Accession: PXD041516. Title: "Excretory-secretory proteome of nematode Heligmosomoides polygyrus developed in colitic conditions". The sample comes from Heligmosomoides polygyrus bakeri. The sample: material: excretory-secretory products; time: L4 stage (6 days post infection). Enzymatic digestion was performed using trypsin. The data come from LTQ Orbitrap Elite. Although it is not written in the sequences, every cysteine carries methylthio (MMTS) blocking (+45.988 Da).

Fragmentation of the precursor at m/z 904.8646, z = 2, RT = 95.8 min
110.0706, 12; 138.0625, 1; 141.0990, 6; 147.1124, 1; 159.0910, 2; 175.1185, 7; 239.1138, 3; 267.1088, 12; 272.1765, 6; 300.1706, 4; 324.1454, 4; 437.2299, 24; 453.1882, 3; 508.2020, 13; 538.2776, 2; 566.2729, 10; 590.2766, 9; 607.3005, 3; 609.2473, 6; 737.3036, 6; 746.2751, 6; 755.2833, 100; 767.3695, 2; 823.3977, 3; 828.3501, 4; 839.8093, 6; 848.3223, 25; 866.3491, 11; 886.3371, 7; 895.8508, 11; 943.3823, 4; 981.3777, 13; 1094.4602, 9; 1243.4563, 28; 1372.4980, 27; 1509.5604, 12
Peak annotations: y(1) +R at 175.12, y(4) +PCS at 508.20, y(5) +T at 609.25, y(6) +Q at 737.30, y(7) +E at 866.35, y(8) +D at 981.38, y(9) +L at 1094.46, y(10) +C at 1243.46, y(11) +E at 1372.50, y(12) +H at 1509.56, y(12) 2+ at 755.28, y(13) 2+ +W at 848.32, b(2) +IW at 300.17, b(3) +H at 437.23, b(4) +E at 566.27, b(6) +CL at 828.35, b(7) +D at 943.38, y(12)-H2O 2+ at 746.28, y(13)-NH3 2+ at 839.81, a(2) at 272.18, a(4) at 538.28, precursor-H2O 2+ at 895.85, internal-HE-CO at 239.11, internal-HE at 267.11, internal-WH at 324.15, internal-WHE at 453.19, imm(H) at 110.07, imm(W) at 159.09
Peptide: IWHECLDEQTPCSR
Probability correct: 99%
Precursor mass error: -0.2 ppm; Explained intensity: 92%; Bonds covered: 11 of 13; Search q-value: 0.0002; Protein match: Transthyretin-like family protein (HPBE_LOCUS7136, A0A183FJF0); Residues: 88-101; Taxon: Heligmosomoides polygyrus; Precursor neutral mass: 1807.715 Da; Specificity: one end was not made by the enzyme